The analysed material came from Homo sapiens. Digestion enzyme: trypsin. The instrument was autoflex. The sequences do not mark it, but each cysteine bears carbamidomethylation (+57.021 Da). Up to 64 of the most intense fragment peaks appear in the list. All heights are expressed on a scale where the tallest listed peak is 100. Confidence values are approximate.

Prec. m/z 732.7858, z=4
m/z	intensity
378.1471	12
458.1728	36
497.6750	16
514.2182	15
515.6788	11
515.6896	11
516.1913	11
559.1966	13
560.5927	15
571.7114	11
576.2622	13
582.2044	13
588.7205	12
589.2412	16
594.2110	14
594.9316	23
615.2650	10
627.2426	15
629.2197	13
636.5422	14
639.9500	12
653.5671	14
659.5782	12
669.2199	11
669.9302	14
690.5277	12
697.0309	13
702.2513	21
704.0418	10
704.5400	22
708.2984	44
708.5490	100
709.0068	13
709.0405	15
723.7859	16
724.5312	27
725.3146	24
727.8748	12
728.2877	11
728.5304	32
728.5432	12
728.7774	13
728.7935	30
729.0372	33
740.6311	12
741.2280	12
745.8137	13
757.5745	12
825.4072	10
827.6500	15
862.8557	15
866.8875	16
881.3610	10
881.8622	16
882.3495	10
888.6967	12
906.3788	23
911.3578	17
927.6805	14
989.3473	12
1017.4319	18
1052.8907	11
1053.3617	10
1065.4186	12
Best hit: IGHHS(ph)TSDDSSAY(ph)RSVDEVNYWDK (prob. 0.20); IGHHS(ph)TSDDSSAYRS(ph)VDEVNYWDK (prob. 0.15); IGHHSTS(ph)DDSSAY(ph)RSVDEVNYWDK (prob. 0.10); IGHHSTS(ph)DDSSAYRS(ph)VDEVNYWDK (prob. 0.10)
Precursor neutral mass: 2927.114 Da
Ions assigned under the best match:
m/z 725.3146: y5+
m/z 862.8557: y13++
m/z 906.3788: y14++
m/z 458.1728: b8++
m/z 515.6896: b9++
m/z 559.1966: b10++
m/z 1052.8907: b18++
m/z 702.2513: b18+++
m/z 827.6500: b21+++
m/z 594.2110: b5-H2O+
m/z 589.2412: b12-H3PO4++
m/z 629.2197: b12-H2O++
m/z 881.8622: b16-H3PO4++
m/z 708.2984: parent-H3PO4++++
m/z 728.2877: parent-H2O++++
m/z 728.5304: parent-NH3++++
m/z 516.1913: b9++ isotope
m/z 708.5490: parent-H3PO4++++ isotope
m/z 728.5432: parent-H2O++++ isotope
m/z 728.7774: parent-NH3++++ isotope
m/z 728.7935: parent-H2O++++ 2nd isotope